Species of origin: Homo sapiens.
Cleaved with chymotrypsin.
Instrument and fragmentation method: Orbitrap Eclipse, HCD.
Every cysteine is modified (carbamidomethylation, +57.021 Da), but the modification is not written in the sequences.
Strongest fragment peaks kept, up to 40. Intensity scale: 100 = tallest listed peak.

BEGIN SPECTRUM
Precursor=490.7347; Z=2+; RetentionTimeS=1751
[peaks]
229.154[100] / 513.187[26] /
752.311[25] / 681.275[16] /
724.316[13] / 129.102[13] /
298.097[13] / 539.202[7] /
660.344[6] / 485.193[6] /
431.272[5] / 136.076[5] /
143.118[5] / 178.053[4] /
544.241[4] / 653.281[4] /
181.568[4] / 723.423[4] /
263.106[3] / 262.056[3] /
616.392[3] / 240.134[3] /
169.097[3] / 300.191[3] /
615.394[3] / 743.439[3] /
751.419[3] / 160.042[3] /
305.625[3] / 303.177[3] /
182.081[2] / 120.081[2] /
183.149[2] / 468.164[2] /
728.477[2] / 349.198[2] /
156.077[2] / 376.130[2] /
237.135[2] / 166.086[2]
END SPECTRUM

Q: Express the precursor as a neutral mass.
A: 979.455 Da, calculated as (m/z − 1.00728) × 2.

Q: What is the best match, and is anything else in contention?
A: HCSGAPAAPL - 0.99

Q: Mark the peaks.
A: 229.154 [y2 +PL], 300.191 [y3 +A], 298.097 [b2 +HC], 513.187 [b5 +SGA], 305.625 [b6(2+) +P], 681.275 [b7 +A], 752.311 [b8 +A], 485.193 [a5], 653.281 [a7], 724.316 [a8], 169.097 [AP internal], 240.134 [APA internal], 376.130 [CSGA internal]

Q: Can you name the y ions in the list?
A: y2 and y3.